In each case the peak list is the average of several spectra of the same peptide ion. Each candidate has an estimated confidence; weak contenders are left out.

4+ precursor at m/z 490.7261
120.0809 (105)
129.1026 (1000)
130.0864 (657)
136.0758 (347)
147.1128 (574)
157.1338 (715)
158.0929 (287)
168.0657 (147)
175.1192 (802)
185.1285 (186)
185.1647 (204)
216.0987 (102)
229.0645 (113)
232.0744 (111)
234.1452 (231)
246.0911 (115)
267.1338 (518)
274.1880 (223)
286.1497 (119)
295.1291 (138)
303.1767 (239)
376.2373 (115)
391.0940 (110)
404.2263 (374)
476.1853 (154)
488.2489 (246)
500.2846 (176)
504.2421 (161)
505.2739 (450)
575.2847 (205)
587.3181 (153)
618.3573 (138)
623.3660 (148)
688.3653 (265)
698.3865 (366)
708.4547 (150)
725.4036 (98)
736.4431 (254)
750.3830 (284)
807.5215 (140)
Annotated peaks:
y1+ +R 175.1192
y3+ +GA 303.1767
y4+ +T 404.2263
y5+ +T 505.2739
y6+ +L 618.3573
b2+ +MN 246.0911
b4+ +TE 476.1853
y1-NH3+ 158.0929
y3-NH3+ 286.1497
y5-NH3+ 488.2489
b2-NH3+ 229.0645
ID: MNTEATHDQNEALTTGAR, probability 90%
Protein's organism: Escherichia coli

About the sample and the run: Sample origin: Escherichia coli. The experiment used HCD for fragmentation.